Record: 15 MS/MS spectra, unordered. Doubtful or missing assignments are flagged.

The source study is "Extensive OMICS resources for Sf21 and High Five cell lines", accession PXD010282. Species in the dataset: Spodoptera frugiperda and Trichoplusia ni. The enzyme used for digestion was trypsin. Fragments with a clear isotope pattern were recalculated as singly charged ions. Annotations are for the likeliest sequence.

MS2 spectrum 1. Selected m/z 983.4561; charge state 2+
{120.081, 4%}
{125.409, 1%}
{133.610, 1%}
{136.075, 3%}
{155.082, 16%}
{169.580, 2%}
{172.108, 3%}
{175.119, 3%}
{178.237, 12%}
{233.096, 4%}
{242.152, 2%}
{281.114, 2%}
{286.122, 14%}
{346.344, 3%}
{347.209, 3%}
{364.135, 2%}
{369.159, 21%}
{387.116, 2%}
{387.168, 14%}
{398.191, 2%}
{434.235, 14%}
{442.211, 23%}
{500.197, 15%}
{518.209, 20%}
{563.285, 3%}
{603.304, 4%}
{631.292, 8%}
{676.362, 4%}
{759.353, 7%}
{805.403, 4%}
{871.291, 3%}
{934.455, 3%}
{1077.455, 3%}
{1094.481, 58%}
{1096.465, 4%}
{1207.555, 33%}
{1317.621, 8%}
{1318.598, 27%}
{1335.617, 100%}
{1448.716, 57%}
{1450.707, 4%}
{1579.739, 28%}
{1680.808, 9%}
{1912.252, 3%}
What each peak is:
175.119: y1 +R
347.209: y3 +TA
434.235: y4 +S
563.285: y5 +E
676.362: y6 +L
805.403: y7 +E
934.455: y8 +E
1094.481: y9 +C(cam)
1207.555: y10 +I
1335.617: y11 +Q
1448.716: y12 +I
1579.739: y13 +M
1680.808: y14 +T
155.082: b2 +PG
286.122: b3 +M
387.168: b4 +T
518.209: b5 +M
631.292: b6 +I
759.353: b7 +Q
1077.455: y9-NH3
1317.621: y11-H2O
1318.598: y11-NH3
369.159: b4-H2O
500.197: b5-H2O
233.096: int(MT)
242.152: int(IQ)
364.135: int(MTM)
Peptide: PGMTMIQIC(cam)EELESTAR
Probability: 99%
Formula: C80H136N22O29S3; Explained intensity: 86%; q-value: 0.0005

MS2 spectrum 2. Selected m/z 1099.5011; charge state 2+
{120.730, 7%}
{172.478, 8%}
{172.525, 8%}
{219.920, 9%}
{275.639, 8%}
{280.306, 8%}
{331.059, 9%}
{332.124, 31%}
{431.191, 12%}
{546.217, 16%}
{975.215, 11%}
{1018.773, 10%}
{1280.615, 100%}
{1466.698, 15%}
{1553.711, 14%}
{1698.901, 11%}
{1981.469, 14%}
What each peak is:
1280.615: y10
1466.698: y12 +GE
1553.711: y13 +S
332.124: b3 +AN(-nh3)Y
431.191: b4 +V
546.217: b5 +D
Peptide: AN(-nh3)YVDVSGEPQFMETMQLR
Probability: 40%

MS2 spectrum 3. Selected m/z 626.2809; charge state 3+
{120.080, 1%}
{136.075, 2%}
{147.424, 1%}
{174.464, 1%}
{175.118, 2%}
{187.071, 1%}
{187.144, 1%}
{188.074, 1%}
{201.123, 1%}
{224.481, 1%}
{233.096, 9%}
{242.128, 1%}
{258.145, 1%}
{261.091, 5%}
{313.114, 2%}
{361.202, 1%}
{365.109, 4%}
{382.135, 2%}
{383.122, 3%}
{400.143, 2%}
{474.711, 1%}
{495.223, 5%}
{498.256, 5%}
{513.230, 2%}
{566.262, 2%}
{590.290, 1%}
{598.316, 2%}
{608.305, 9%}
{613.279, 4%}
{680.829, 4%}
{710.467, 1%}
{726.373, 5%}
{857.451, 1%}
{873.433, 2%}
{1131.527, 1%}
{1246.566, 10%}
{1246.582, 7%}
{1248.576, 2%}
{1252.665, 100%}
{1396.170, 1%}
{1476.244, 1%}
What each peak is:
175.118: y1 +R
361.202: y2 +W
498.256: y3 +H
613.279: y4 +D
726.373: y5 +L
873.433: y6 +F
1131.527: y9 +GSN
566.262: y9 2+
1246.566: y10 +N(deam)
261.091: b2 +ME
233.096: a2
120.080: Imm-F
Peptide: MEEGALN(deam)GSNFLDHWR
Probability: 90%
Formula: C81H117N23O27S; Explained intensity: 23%; From protein: E3 ubiquitin-protein ligase (LOC113500132, A0A7E5W7Z3); Protein's organism: Trichoplusia ni

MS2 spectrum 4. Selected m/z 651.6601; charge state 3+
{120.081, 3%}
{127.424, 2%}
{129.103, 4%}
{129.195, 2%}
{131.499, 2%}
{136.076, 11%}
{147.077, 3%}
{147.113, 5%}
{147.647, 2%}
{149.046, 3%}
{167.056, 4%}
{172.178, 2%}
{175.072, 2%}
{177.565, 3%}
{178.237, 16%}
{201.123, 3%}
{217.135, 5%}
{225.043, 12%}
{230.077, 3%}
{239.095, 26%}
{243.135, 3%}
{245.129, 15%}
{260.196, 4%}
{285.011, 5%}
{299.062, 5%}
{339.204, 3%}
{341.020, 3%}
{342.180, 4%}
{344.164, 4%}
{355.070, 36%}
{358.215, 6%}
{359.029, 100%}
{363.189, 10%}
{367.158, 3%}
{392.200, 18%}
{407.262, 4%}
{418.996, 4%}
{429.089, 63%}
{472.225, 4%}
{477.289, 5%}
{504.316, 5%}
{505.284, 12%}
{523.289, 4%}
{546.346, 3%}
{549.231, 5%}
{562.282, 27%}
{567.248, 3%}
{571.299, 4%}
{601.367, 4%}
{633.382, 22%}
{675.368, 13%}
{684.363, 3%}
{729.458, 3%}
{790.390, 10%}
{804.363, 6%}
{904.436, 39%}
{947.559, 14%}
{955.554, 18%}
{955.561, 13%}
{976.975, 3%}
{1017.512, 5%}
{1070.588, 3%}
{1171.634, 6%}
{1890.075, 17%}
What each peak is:
147.113: y1 +K
363.189: y3 +TD
562.282: y5 +AQ
675.368: y6 +I
790.390: y7 +D
904.436: y8 +N
1017.512: y9 +L
175.072: b2 +SS
567.248: b6
129.103: y1-H2O
684.363: y13-H2O 2+
549.231: b6-H2O
804.363: b9-H2O
147.077: a2
136.076: Imm-Y
Peptide: SSGYTAPASLLNDIAQTDK picked at isotope +1
Probability: 99%
Formula: C83H134N22O32; Explained intensity: 22%; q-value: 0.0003

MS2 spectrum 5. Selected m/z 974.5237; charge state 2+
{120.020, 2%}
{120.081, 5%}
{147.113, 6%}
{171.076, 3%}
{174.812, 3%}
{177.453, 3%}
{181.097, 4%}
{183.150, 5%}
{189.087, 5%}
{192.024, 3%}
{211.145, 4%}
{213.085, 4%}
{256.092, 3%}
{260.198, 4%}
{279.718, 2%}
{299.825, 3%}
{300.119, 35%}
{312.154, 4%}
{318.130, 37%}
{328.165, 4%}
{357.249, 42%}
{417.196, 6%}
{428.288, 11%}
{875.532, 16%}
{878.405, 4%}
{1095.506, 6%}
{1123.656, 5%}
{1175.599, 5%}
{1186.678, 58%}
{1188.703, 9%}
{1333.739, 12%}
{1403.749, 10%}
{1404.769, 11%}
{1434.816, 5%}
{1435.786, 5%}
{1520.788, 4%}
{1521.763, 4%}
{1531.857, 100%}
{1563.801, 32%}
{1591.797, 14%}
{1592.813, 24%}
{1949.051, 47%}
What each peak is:
147.113: y1 +K
260.198: y2 +L
357.249: y3 +P
428.288: y4 +A
1186.678: y11
1333.739: y12 +F
1434.816: y13 +T
1531.857: y14 +P
189.087: b2 +TS
318.130: b3 +E
417.196: b4 +V
1095.506: b10
1520.788: b14
1591.797: b15 +A
171.076: b2-H2O
300.119: b3-H2O
1563.801: a15
183.150: int(PL-CO)
211.145: int(PL)
120.081: Imm-F
1592.813: b15 M+1
Peptide: TSEVPTFPVDAQILAPLK plus a sodium ion in place of a proton (+21.982 Da), site not determined
Probability: 90%
From protein: ATP-dependent RNA helicase (LOC113494392, A0A7E5VJX9); Protein's organism: Trichoplusia ni

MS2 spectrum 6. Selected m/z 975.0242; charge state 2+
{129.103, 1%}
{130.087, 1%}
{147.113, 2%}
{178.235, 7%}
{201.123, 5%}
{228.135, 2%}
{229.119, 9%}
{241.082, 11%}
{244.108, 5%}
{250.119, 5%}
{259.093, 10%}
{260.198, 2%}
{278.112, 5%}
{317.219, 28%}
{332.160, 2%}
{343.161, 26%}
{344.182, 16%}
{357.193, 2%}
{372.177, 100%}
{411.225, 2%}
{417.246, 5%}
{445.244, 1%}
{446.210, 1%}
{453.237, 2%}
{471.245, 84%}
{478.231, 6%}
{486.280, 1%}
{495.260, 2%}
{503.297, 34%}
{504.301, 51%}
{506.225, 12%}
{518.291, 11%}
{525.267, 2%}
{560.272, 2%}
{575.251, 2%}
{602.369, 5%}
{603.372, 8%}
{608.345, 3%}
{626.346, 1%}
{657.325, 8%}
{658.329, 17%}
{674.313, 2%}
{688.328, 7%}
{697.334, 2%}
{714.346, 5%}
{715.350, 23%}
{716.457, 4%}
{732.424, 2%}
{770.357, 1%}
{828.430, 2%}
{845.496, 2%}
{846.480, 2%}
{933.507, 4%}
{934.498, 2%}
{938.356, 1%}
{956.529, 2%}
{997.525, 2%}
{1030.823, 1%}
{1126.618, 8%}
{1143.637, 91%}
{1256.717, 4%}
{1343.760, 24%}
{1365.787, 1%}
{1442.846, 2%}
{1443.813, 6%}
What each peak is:
147.113: y1 +K
417.246: y4 +GNV
518.291: y5 +T
732.424: y7 +TI
846.480: y8 +N
933.507: y9 +S
1143.637: y11 +PI
1256.717: y12 +I
1343.760: y13 +S
1442.846: y14 +V
229.119: b2 +DL
343.161: b3 +N
506.225: b4 +Y
129.103: y1-H2O
130.087: y1-NH3
1126.618: y11-NH3
674.313: b6-H2O
997.525: b9-H2O
201.123: a2
478.231: a4
Peptide: DLNYVSIPISNTITGNVK picked at isotope +1
Probability: 99%
Formula: C86H142N22O29; Explained intensity: 31%; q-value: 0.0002; From protein: Glycerate kinase (LOC113495301, A0A7E5VNB4); Protein's organism: Trichoplusia ni

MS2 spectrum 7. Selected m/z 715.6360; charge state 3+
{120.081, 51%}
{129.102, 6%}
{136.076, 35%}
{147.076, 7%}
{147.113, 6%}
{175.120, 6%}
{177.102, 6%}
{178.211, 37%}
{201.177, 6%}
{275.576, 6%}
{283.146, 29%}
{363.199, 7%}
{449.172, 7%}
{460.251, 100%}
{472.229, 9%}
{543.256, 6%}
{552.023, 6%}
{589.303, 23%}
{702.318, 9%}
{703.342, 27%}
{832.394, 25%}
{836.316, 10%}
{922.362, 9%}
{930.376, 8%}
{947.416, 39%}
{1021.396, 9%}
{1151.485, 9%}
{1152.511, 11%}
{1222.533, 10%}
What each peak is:
175.120: y1 +R
363.199: y3 +TS
460.251: y4 +P
589.303: y5 +E
703.342: y6 +N
832.394: y7 +E
947.416: y8 +D
1151.485: y10 +GF
1222.533: y11 +A
922.362: b7
930.376: y8-NH3
283.146: a2
120.081: Imm-F
136.076: Imm-Y
Peptide: FYFN(deam)GEYAGFDENEPTSR picked at isotope +1
Probability: 90%
Formula: C97H126N22O34; Explained intensity: 73%

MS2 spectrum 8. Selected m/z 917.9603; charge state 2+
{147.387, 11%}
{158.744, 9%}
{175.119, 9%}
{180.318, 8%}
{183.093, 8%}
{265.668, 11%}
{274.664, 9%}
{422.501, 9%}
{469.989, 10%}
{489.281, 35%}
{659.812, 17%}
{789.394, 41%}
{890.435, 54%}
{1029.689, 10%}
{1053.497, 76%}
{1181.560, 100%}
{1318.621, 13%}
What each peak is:
175.119: y1 +R
489.281: y4 +NSL
789.394: y7 +QGD
890.435: y8 +T
1053.497: y9 +Y
1181.560: y10 +Q
1318.621: y11 +H
659.812: y11 2+
Peptide: VLTTTHQYTQGDNSLR picked at isotope +1
Probability: 90%
Formula: C77H124N24O28; Explained intensity: 80%; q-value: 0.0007

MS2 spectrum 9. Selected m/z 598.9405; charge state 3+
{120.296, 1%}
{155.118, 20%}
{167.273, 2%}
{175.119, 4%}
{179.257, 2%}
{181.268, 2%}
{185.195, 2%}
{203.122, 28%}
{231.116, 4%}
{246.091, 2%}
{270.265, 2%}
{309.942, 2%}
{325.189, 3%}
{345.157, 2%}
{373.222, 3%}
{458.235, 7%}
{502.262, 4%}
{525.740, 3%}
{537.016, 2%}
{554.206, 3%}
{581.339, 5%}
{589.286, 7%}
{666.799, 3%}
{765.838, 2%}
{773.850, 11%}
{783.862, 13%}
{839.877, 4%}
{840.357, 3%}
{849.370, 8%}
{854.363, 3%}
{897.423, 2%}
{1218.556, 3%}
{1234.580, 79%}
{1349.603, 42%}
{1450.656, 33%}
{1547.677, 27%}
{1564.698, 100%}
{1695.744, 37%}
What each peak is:
175.119: y1 +R
373.222: y3 +PT
502.262: y4 +E
458.235: y7 2+ +RQE
589.286: y9 2+ +FD
1234.580: y10 +G
1349.603: y11 +N(deam)
1450.656: y12 +T
1564.698: y13 +N
1695.744: y14 +M
231.116: b2 +VM
345.157: b3 +N
666.799: y11-NH3 2+
1547.677: y13-NH3
773.850: y13-H2O 2+
203.122: a2
246.091: int(MN)
Peptide: VMNTN(deam)GFDRQEEPTR
Probability: 95%
Formula: C73H115N23O28S; Explained intensity: 82%; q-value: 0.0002; From protein: Uncharacterized protein LOC113499841 isoform X1 (LOC113499841, A0A7E5W6S0); Protein's organism: Trichoplusia ni

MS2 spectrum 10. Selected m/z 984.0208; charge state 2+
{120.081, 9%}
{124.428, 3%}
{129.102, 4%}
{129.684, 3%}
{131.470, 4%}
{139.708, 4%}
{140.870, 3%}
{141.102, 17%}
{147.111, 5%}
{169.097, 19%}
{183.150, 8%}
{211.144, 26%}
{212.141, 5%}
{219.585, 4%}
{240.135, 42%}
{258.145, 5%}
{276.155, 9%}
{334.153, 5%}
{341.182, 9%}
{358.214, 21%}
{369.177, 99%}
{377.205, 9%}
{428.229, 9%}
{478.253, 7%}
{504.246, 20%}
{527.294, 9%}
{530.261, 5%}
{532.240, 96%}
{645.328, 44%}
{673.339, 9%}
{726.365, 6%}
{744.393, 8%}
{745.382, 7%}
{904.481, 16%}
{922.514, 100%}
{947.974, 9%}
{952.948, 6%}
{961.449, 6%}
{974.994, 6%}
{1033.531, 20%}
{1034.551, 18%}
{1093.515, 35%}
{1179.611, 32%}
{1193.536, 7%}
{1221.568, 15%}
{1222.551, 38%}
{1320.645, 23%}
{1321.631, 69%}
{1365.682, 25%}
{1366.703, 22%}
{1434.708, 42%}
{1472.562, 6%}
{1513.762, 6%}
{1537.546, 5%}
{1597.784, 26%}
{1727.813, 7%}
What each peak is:
147.111: y1 +K
428.229: y4 +GSH
527.294: y5 +V
922.514: y9
1179.611: y11 +EQ
1365.682: y12 +W
341.182: b4
129.102: y1-H2O
1033.531: y10-NH3
974.994: prec-NH3 2+
358.214: int(PLF)
120.081: Imm-F
Peptide: GSVPLFWEQPGIQVGSHK picked at isotope +1
Probability: 60%

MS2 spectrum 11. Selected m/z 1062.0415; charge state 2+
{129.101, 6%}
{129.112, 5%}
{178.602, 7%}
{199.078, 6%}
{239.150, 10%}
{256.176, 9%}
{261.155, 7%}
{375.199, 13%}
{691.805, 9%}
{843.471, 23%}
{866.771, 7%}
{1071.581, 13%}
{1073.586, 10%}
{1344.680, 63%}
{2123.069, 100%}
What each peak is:
261.155: y2 +NK
375.199: y3 +N
256.176: b2 +VR
843.471: b7
1071.581: b9 +LD
1344.680: b12 +SAN(deam)
129.101: y1-H2O
239.150: b2-NH3
2123.069: prec
129.112: Imm-R
Peptide: VRPYVIDLDSAN(deam)GTFVNNK
Probability: 90%
Formula: C94H147N25O31; Explained intensity: 86%; From protein: Smad nuclear-interacting protein 1-like isoform X1 (LOC113497945, A0A7E5VZ19); Protein's organism: Trichoplusia ni

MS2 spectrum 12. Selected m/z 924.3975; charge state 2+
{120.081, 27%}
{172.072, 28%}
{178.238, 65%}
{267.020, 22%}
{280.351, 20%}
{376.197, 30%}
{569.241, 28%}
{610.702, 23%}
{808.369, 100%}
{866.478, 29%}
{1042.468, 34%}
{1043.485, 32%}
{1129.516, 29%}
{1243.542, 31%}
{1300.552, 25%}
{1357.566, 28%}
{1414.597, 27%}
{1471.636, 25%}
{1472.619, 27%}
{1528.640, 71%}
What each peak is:
376.197: y4
808.369: y9
1042.468: y11 +SF
1129.516: y12 +S
1243.542: y14 +GG
1300.552: y15 +G
1357.566: y16 +G
1414.597: y17 +G
1471.636: y18 +G
1528.640: y19 +G
172.072: b2 +GN
120.081: Imm-F
Peptide: GNFGGGGGGGSSFGGGNFSGGR picked at isotope +1
Probability: 99%
Formula: C76H107N27O28; Explained intensity: 65%; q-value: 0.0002; From protein: Heterogeneous nuclear ribonucleoprotein K isoform X1 (LOC113503775, A0A7E5WLP0); Protein's organism: Trichoplusia ni

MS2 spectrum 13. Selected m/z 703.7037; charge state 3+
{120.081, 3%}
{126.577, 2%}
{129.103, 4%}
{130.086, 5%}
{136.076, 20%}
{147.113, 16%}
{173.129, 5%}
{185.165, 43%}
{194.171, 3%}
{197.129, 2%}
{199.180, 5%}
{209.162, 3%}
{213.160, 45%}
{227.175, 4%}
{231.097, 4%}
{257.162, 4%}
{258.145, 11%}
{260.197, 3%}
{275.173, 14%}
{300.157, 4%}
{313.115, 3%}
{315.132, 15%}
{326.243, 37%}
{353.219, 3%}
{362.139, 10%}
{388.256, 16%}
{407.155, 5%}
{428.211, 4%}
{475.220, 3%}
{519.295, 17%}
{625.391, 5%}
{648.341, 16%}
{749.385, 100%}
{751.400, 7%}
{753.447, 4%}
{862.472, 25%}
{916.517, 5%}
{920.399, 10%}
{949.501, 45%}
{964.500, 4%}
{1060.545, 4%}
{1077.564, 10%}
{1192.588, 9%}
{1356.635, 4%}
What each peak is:
147.113: y1 +K
275.173: y2 +Q
388.256: y3 +L
519.295: y4 +M
648.341: y5 +E
749.385: y6 +T
862.472: y7 +I
949.501: y8 +S
1077.564: y9 +Q
1192.588: y10 +D
213.160: b2 +LV
326.243: b3 +L
625.391: b6 +LGE
753.447: b7 +Q
916.517: b8 +Y
129.103: y1-H2O
130.086: y1-NH3
257.162: y2-H2O
258.145: y2-NH3
1060.545: y9-NH3
185.165: a2
199.180: int(LL-CO)
227.175: int(LL)
231.097: int(TE)
300.157: int(LGE)
315.132: int(GEQ)
362.139: int(TEM)
407.155: int(QYD)
428.211: int(LGEQ)
475.220: int(ITEM)
136.076: Imm-Y
Peptide: LVLLGEQYDQSITEMLQK picked at isotope +1
Probability: 99%
Formula: C93H154N22O31S; Explained intensity: 91%; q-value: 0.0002

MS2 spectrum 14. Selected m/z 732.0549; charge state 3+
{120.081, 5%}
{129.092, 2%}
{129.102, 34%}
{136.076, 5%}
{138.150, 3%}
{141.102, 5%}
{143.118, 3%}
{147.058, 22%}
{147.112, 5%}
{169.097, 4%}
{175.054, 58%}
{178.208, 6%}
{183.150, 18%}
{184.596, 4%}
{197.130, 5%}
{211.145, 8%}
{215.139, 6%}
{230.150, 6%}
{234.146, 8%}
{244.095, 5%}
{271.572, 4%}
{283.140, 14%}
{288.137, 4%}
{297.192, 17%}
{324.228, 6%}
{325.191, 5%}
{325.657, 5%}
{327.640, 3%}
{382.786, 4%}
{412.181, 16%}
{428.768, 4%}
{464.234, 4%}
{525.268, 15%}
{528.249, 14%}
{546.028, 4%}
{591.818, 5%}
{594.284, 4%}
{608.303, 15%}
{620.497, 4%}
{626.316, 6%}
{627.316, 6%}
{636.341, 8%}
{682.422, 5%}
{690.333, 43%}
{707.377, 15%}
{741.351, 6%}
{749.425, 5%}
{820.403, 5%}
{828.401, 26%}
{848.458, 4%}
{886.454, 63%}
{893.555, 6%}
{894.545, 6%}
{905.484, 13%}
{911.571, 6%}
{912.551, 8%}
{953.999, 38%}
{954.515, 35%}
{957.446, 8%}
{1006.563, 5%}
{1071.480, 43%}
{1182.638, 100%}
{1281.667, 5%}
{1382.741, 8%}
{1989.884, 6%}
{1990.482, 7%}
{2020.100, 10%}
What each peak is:
147.112: y1 +K
234.146: y2 +S
528.249: y4 +YM
627.316: y5 +V
741.351: y6 +N
828.401: y7 +S
957.446: y8 +E
1071.480: y9 +N
820.403: y15 2+
230.150: b2 +TK
911.571: b9
129.102: y1-H2O
893.555: b9-H2O
894.545: b9-NH3
905.484: b17-H2O 2+
136.076: Imm-Y
Peptide: TKPLLLSASPINESNVYMSK picked at isotope +2
Probability: 50%
Close rivals: TKPLLLSASPIN(deam)ESNVYMSK picked at isotope +1, probability 40%
From protein: Protein-associating with the carboxyl-terminal domain of ezrin (LOC113492504, A0A7E5VBW5); Protein's organism: Trichoplusia ni

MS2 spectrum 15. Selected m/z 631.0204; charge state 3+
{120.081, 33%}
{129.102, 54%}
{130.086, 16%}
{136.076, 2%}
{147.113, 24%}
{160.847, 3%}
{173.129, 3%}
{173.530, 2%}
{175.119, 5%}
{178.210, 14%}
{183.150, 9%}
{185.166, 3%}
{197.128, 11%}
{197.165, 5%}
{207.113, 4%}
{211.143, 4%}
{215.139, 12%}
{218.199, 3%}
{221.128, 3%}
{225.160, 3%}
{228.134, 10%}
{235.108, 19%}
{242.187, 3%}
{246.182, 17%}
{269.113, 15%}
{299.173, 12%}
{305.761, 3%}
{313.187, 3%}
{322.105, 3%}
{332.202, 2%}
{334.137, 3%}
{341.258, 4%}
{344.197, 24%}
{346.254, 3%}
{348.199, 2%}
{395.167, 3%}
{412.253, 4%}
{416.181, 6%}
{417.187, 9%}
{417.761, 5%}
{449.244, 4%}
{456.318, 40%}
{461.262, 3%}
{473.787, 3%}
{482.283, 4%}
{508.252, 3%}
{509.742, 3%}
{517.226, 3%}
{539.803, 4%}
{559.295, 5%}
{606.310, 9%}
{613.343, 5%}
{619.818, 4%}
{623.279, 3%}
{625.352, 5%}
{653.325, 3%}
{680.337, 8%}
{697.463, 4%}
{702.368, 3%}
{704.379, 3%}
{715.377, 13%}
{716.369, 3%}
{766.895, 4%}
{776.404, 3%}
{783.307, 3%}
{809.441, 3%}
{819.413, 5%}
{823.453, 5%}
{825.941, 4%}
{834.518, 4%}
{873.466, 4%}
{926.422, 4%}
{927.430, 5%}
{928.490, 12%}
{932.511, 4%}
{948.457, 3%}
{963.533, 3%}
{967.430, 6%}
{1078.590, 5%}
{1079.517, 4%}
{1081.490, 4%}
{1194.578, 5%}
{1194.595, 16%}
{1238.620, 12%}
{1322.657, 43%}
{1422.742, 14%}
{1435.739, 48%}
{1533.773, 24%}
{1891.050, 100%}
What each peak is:
147.113: y1 +K
246.182: y2 +V
456.318: y4 +PL
697.463: y6 +QI
834.518: y7 +H
417.761: y7 2+
482.283: y8 2+ +E
1078.590: y9 +N(deam)
539.803: y9 2+
1238.620: y10 +C(cam)
619.818: y10 2+
1422.742: y12 +AL
242.187: b2 +KL
341.258: b3 +V
928.490: b8
1194.595: b10 +EH
1322.657: b11 +Q
1435.739: b12 +I
766.895: b13 2+ +P
823.453: b14 2+ +L
129.102: y1-H2O
130.086: y1-NH3
1533.773: y13-NH3
873.466: y15-NH3 2+
225.160: b2-NH3
653.325: b11-NH3 2+
625.352: prec-NH3 3+
1891.050: prec
299.173: int(VQA)
313.187: int(QAL)
395.167: int(EHQ)
412.253: int(LVQA)
508.252: int(EHQI)
Peptide: KLVQALC(cam)N(deam)EHQIPLVK
Probability: 99%
Formula: C84H143N23O24S; Explained intensity: 60%; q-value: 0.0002